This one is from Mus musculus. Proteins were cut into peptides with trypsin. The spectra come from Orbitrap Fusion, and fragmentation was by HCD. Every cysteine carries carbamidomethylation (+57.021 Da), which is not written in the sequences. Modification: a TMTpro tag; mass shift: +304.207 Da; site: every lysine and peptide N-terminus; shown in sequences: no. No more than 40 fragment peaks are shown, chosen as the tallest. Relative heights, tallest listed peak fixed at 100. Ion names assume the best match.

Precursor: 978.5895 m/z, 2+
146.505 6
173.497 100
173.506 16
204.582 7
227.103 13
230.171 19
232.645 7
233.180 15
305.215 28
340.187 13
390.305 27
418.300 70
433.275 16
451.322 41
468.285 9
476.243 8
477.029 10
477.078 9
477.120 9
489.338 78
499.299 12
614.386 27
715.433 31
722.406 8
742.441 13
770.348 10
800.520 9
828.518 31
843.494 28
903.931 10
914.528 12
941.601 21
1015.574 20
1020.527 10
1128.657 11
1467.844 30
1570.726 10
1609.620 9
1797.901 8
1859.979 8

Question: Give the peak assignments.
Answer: b(2) 489.34; b(1) 418.30; y(1) 451.32; b(4) 715.43; b(5) 828.52; y(10) 1467.84; tag ion 305.22; y(4) 843.49; a(1) 390.31; y(2) 614.39; b(6) 941.60; y(6) 1015.57; y(3) 742.44; internal PEI 340.19; internal PE 227.10; y(5) 914.53; y(7) 1128.66; a(5) 800.52

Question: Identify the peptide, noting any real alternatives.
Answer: LAPEIITATQYK
ID confidence: very strong, 99%
Close rivals: none in contention

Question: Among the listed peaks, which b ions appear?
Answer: b1, b2, b4, b5 and b6.

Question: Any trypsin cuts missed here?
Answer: Count: 0.

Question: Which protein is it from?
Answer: Inactive tyrosine-protein kinase PEAK1 (Peak1, Q69Z38), residues 1566 to 1577.